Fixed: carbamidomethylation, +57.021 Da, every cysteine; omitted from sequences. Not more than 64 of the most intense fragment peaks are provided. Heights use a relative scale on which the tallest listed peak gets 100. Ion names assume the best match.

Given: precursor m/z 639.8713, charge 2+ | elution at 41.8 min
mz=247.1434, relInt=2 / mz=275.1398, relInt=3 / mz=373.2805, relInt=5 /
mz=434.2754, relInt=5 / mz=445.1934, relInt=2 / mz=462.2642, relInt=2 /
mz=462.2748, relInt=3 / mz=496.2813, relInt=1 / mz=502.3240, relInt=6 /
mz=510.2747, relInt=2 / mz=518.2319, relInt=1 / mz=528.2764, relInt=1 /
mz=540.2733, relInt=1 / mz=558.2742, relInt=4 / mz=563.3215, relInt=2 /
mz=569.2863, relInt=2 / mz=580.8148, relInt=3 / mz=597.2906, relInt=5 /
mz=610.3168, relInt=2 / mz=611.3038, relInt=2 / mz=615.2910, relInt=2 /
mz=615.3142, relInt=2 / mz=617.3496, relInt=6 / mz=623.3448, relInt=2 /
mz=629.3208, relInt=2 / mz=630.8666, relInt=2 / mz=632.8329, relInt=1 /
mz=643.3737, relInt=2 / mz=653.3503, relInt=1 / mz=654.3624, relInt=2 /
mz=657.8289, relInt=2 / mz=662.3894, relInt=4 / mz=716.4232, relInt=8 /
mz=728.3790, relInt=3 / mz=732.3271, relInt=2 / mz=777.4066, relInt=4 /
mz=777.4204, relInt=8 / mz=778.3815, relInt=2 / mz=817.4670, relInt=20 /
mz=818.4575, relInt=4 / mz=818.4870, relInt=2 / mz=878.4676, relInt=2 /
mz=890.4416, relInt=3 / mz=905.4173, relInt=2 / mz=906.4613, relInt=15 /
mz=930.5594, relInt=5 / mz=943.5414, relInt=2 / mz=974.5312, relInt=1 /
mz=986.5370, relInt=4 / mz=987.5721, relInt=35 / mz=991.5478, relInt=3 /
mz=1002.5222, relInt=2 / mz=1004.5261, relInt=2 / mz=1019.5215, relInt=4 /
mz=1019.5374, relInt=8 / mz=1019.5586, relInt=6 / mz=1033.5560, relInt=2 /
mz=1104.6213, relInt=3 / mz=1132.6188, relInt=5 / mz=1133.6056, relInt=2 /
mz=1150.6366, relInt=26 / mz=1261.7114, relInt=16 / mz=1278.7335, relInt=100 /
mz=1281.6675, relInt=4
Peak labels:
  373.2805 y3
  502.3240 y4
  617.3496 y5
  716.4232 y6
  817.4670 y7
  930.5594 y8
  987.5721 y9
  1150.6366 y10
  462.2748 b4
  563.3215 b5
  662.3894 b6
  777.4204 b7
  906.4613 b8
  1019.5374 b9
  510.2747 b9^2+
  1132.6188 b10
  1133.6056 y10-NH3
  275.1398 b2-NH3
  1002.5222 b9-NH3
  434.2754 a4
  878.4676 a8
  991.5478 a9
  630.8666 precursor-H2O^2+
  1278.7335 precursor
  445.1934 internal-TVDE
Rank 1: KYGITVDELLK - secure, 99%
PTMs: none
Molecular formula: C59H99N13O18
Precursor mass error: +3.9 ppm
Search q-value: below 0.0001
Neutral mass: 1277.728 Da
Residues whose order the peaks leave open: none

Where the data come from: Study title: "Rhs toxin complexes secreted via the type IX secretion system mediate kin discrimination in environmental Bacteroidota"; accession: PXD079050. The biological material was derived from Chryseobacterium nematophagum. Enzyme used for proteolysis: trypsin. Acquisition instrument: timsTOF HT.